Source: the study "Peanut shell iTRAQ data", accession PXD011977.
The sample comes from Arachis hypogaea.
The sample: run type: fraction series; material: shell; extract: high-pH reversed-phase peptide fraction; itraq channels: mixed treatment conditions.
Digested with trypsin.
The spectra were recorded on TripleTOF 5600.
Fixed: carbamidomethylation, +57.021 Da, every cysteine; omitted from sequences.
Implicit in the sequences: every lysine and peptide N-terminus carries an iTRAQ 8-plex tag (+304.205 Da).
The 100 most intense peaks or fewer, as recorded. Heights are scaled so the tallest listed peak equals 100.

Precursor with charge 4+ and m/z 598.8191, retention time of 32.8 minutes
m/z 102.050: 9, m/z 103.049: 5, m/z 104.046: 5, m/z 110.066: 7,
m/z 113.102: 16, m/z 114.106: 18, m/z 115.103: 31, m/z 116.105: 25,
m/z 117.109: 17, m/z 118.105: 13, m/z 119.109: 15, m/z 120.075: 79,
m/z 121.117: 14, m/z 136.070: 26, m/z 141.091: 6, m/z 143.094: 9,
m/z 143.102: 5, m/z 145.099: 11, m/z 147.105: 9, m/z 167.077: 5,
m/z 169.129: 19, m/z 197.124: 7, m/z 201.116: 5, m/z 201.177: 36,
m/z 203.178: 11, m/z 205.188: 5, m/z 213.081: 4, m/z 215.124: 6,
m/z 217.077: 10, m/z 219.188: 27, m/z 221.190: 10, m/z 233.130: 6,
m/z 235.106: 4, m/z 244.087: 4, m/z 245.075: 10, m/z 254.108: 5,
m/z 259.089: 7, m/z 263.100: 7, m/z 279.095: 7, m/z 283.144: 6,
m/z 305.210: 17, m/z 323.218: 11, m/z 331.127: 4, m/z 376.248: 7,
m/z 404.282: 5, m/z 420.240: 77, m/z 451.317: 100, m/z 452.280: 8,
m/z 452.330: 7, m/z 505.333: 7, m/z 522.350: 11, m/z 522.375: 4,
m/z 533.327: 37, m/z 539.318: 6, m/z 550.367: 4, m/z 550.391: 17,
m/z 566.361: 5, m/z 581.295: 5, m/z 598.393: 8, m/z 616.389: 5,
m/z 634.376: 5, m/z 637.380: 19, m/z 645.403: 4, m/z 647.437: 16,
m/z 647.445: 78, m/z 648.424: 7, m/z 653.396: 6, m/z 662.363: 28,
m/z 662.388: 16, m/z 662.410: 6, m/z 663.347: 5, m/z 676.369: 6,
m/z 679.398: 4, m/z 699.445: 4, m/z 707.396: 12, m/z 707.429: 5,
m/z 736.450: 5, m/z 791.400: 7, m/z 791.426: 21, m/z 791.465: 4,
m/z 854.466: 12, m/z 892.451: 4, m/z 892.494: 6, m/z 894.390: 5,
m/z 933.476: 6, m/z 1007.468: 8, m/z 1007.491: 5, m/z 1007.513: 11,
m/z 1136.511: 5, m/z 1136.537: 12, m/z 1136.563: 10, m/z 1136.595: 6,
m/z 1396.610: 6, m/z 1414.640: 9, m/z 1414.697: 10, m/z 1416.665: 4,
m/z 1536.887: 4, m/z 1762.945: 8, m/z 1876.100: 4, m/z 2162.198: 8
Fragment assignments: 113.10 -> tag reporter, 114.11 -> tag reporter, 115.10 -> tag reporter, 116.11 -> tag reporter, 117.11 -> tag reporter, 118.11 -> tag reporter, 119.11 -> tag reporter, 121.12 -> tag reporter, 305.21 -> whole tag, 420.24 -> b1, 451.32 -> y1, 505.33 -> a2, 533.33 -> b2, 550.39 -> y2, 634.38 -> a3, 647.44 -> y3, 662.36 -> b3, 791.40 -> b4, 892.45 -> b5, 1007.49 -> b6, 1136.54 -> b7, 1396.61 -> b9-H2O
Suggested sequence: DIEETDEYDFAIPVK, 99%
Molecular formula: C94[13C]14H166N22[15N]2O36 | Calculated monoisotopic mass: 2391.2307 Da | Mass error: +6.9 ppm | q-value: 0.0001 | Observed mass: 2391.247 Da